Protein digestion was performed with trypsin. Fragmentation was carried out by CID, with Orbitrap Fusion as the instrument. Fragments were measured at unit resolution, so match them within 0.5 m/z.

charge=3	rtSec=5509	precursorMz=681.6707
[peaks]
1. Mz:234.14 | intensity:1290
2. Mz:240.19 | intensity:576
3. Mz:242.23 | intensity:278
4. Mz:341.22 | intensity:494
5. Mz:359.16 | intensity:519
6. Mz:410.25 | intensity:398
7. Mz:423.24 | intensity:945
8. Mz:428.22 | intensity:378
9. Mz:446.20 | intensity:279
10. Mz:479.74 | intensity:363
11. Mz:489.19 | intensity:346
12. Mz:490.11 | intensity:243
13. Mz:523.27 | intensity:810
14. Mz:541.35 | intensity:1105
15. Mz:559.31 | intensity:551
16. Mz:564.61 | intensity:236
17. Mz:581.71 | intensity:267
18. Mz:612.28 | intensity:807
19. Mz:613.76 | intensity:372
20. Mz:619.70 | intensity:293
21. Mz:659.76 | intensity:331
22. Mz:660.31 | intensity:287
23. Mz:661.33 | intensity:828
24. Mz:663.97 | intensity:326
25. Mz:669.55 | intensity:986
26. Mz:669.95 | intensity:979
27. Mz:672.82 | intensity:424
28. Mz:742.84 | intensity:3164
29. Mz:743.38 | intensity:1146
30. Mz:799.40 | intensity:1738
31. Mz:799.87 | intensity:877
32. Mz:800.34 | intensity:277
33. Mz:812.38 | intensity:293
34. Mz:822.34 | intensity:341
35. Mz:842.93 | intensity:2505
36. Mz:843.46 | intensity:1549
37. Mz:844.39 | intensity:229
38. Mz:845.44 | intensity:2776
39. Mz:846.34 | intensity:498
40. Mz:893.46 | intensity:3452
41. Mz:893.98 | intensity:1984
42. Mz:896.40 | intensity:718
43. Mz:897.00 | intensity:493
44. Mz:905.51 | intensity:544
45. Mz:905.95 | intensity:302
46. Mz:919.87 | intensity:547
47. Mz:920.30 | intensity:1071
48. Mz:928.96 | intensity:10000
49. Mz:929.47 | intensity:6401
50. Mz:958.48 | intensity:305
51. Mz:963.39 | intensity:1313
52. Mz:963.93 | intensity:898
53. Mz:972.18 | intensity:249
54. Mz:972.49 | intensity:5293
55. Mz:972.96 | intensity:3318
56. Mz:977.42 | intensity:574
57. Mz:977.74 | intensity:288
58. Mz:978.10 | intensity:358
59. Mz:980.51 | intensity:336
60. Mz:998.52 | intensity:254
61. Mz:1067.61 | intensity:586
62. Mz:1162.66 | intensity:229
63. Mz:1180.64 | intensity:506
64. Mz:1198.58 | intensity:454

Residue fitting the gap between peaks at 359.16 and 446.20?
Measured gap 87.04 versus residue mass 87.03: a match to serine (S).

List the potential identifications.
VSATSIYFESLPYHVDSK
How sure: very strong, 99%
Lower-ranked matches: none

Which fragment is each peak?
y2 = 234.14, y7 = 845.44, y7^2 = 423.24, y8 = 958.48, y9^2 = 523.27, y11^2 = 661.33, y12^2 = 742.84, y13^2 = 799.40, y14^2 = 842.93, y15^2 = 893.46, y16^2 = 928.96, y17^2 = 972.49, b4 = 359.16, b5 = 446.20, b6 = 559.31, b9 = 998.52, b11 = 1198.58, b16^2 = 905.51, y17-H2O^2 = 963.39, b3-H2O = 240.19, b4-H2O = 341.22, b5-H2O = 428.22, b6-H2O = 541.35, b9-H2O = 980.51, b11-H2O = 1180.64, y16-H2O^2 or y16-NH3^2 = 920.30, y7 13C = 846.34

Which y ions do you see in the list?
y2, y7, y8, y9, y11, y12, y13, y14, y15, y16 and y17.

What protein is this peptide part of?
Serine hydroxymethyltransferase (AB1Y20_004229, A0AB34J648), residues 166 to 183.

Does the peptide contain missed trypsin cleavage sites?
No missed sites.

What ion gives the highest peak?
That's y16^2 at m/z 928.96, in other words the last 16 residues (ATSIYFESLPYHVDSK), charge 2+.